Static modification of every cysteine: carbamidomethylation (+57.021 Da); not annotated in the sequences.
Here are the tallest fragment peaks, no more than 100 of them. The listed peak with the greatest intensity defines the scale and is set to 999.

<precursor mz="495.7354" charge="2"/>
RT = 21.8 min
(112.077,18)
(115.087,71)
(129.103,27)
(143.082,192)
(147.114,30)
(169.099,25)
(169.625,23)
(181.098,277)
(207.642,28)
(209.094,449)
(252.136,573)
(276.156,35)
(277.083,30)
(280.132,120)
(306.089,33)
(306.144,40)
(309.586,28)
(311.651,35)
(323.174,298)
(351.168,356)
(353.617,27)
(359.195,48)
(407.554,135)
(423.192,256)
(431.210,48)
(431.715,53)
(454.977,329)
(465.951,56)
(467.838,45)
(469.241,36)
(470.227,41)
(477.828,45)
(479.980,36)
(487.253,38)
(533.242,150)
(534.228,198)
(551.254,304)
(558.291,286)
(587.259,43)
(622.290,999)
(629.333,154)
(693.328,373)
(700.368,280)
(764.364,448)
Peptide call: EPAAAQM[Oxidation]EK
Match confidence: almost certain
Modifications: oxidation on M7 | Chemical formula: C40H67N11O16S | Precursor mass error: +7.5 ppm | Source protein: Breast cancer anti-estrogen resistance protein 3 (BCAR3, O75815) | Protein positions: 488-496 | Measured neutral mass: 989.456 Da | Order not fixed by the main ion series: none
Matched peaks:
m/z 147.114: y1 +K
m/z 276.156: y2 +E
m/z 423.192: y3 +M[Oxidation]
m/z 551.254: y4 +Q
m/z 622.290: y5 +A
m/z 311.651: y5++
m/z 693.328: y6 +A
m/z 764.364: y7 +A
m/z 431.210: y8++ +P
m/z 129.103: y1-H2O
m/z 359.195: y3-CH4SO
m/z 487.253: y4-CH4SO
m/z 533.242: y4-H2O
m/z 534.228: y4-NH3
m/z 558.291: y5-CH4SO
m/z 629.333: y6-CH4SO
m/z 700.368: y7-CH4SO
m/z 209.094: b2-H2O
m/z 280.132: b3-H2O
m/z 351.168: b4-H2O
m/z 115.087: internal AA-CO
m/z 143.082: internal AA
m/z 169.099: internal PA
m/z 431.715: y8++ isotope

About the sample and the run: Source organism: Homo sapiens. Fragmentation was done with HCD.